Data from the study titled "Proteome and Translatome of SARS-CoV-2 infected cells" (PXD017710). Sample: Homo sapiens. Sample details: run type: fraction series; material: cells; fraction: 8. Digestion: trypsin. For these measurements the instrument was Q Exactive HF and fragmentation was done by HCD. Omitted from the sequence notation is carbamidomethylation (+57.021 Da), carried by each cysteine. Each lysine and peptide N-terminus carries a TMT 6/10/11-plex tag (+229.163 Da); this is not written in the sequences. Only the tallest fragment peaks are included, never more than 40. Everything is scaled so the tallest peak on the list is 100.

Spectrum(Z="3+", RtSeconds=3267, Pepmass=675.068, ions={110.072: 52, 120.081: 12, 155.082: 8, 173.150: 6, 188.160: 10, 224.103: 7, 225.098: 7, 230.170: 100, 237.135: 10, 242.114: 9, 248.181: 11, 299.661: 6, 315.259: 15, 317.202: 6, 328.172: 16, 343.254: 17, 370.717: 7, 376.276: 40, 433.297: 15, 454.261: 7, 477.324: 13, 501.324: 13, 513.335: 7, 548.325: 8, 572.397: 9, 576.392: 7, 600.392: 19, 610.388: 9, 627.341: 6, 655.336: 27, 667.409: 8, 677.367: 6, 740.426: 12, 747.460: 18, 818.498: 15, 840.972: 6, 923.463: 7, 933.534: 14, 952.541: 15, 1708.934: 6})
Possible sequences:
1. LTGVFAPRPSTGPHK | 0.99
Explained intensity: 62%; Residues whose order the peaks leave open: T2-G3, P7-R8, P9-T11
Explained peaks: H immonium at 110.072, F immonium at 120.081, int. GP at 155.082, cleaved tag at 230.170, a1 at 315.259, b1 at 343.254, y1 at 376.276, b3 at 501.324, y2 at 513.335, a4 at 572.397, b4 at 600.392, y3 at 610.388, y4 at 667.409, b5 at 747.460, b6 at 818.498, y14++ at 840.972, y7 at 952.541